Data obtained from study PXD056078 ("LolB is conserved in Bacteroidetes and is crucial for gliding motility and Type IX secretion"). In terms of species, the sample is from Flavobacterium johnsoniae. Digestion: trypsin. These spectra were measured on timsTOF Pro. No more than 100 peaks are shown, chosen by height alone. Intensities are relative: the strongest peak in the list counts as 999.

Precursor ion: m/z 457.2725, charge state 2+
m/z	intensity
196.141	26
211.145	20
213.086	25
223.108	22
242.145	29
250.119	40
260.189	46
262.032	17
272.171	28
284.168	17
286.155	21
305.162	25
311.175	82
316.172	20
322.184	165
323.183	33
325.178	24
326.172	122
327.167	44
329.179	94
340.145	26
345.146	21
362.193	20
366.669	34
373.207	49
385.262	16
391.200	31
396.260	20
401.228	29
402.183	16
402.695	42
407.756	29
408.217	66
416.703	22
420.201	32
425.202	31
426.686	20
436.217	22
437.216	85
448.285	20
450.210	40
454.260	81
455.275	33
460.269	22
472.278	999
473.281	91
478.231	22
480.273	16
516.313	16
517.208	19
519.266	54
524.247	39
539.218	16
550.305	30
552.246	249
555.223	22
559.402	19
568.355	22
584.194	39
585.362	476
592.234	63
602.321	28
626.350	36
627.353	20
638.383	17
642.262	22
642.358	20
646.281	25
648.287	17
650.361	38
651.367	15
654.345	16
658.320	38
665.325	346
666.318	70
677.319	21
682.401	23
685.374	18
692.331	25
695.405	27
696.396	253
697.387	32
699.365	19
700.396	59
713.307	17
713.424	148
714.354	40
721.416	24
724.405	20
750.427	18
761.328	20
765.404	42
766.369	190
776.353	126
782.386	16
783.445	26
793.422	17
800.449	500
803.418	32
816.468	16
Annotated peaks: 211.145 (IP internal); 213.086 (PD internal); 311.175 (b3-H2O); 326.172 (IPD internal); 329.179 (b3); 454.260 (y4-H2O); 472.278 (y4); 473.281 (y4 isotope); 585.362 (y5); 626.350 (a6); 627.353 (a6 isotope); 654.345 (b6); 695.405 (y6-H2O); 696.396 (y6-NH3); 713.424 (y6); 800.449 (y7)
Candidate sequences:
1. LSQIPDLK [very strong]
PTMs: none
Cleavages seen: 5 of 7
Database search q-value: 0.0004
Protein match: Cell division protein FtsI (Penicillin-binding protein 3) (SAMN05444388_10195, A0A1M5FTV0)
Residues: 614-621
Protein's organism: Flavobacterium johnsoniae
Measured neutral mass: 912.530 Da